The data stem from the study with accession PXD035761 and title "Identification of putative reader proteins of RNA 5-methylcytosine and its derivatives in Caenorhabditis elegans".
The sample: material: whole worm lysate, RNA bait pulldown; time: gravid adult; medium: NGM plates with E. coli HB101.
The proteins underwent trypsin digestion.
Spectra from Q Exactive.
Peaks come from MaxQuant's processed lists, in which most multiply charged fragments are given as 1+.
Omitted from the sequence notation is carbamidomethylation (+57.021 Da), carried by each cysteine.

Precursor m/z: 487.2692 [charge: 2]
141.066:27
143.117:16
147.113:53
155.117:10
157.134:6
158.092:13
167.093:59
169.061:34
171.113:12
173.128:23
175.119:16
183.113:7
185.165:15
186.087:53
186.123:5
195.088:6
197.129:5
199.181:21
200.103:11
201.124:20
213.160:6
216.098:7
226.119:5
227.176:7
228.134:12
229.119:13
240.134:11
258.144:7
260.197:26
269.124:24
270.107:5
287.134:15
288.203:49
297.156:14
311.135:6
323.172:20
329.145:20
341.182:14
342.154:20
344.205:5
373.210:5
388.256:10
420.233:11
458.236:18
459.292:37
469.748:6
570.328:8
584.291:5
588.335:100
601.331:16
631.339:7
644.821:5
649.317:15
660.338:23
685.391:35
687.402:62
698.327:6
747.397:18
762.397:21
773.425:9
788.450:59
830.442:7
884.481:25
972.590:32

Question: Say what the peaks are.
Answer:
- 147.11: y1 +K
- 260.20: y2 +L
- 388.26: y3 +Q
- 459.29: y4 +A
- 588.34: y5 +E
- 687.40: y6 +V
- 344.21: y6^2
- 788.45: y7 +T
- 186.09: b2 +AN
- 287.13: b3 +T
- 570.33: y5-H2O
- 884.48: y8-H2O
- 169.06: b2-NH3
- 269.12: b3-H2O
- 270.11: b3-NH3
- 158.09: a2
- 173.13: int TV-CO
- 183.11: int TV-H2O
- 200.10: int AQ
- 201.12: int TV
- 216.10: int NT
- 229.12: int VE
- 311.14: int EAQ-H2O
- 329.15: int EAQ

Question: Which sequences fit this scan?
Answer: {"ANTVEAQLK": "high, 99%"}